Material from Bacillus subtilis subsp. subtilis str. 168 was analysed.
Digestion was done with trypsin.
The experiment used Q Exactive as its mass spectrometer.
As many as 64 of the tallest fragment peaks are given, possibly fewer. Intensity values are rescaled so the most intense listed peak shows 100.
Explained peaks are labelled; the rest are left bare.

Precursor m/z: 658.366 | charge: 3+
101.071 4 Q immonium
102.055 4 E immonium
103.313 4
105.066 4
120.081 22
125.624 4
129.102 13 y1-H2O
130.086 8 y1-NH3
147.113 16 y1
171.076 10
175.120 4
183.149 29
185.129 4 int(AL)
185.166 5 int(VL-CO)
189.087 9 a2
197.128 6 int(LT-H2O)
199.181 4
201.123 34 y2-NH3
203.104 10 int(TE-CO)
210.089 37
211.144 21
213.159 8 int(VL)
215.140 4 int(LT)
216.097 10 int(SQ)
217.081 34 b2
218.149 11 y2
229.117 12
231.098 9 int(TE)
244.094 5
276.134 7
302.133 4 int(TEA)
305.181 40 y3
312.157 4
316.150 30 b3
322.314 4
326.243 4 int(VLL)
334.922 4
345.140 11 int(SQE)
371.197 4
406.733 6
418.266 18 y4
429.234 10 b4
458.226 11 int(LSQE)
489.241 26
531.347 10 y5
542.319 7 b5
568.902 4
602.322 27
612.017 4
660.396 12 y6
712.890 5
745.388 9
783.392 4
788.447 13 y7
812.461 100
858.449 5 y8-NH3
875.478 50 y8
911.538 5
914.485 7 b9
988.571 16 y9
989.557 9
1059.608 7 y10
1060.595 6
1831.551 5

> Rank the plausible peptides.
1. TDVLLTEAAALSQEILSAK | 0.99

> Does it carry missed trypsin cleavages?
Zero missed sites.

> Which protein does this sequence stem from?
Nuclease SbcCD subunit C (sbcC, O06714), residues 568 to 586.

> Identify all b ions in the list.
b2, b3, b4, b5 and b9.